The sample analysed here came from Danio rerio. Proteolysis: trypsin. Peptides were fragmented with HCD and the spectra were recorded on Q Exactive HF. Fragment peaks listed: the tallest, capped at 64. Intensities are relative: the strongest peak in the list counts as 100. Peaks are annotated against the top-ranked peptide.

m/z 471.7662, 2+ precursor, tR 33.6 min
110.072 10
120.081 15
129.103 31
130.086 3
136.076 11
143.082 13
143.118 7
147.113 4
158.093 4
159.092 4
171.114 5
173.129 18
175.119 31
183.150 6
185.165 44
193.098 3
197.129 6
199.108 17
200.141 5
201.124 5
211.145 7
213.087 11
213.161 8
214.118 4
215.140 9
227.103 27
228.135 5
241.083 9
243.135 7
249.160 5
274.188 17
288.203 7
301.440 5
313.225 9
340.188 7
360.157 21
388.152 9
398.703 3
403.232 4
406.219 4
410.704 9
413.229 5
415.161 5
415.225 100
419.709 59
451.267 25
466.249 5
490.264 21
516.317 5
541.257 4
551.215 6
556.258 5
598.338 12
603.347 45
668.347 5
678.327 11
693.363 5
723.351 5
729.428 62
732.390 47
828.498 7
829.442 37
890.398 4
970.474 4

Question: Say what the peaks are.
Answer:
* 175.119 = y1 +R
* 274.188 = y2 +V
* 403.232 = y3 +E
* 490.264 = y4 +S
* 603.347 = y5 +L
* 732.390 = y6 +E
* 829.442 = y7 +P
* 415.225 = y7(2+)
* 211.145 = b2 +IP
* 340.188 = b3 +E
* 158.093 = y1-17
* 406.219 = y7-18(2+)
* 183.150 = a2
* 556.258 = int. PELSE

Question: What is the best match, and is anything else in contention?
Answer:
1. IPELSEVR (99%)

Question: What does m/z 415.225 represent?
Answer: m/z 415.225 is labelled y7(2+), which refers to the last 7 residues (PELSEVR), charge 2+.

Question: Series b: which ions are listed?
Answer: b2 and b3.

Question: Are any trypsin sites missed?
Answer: Missed cleavages: none.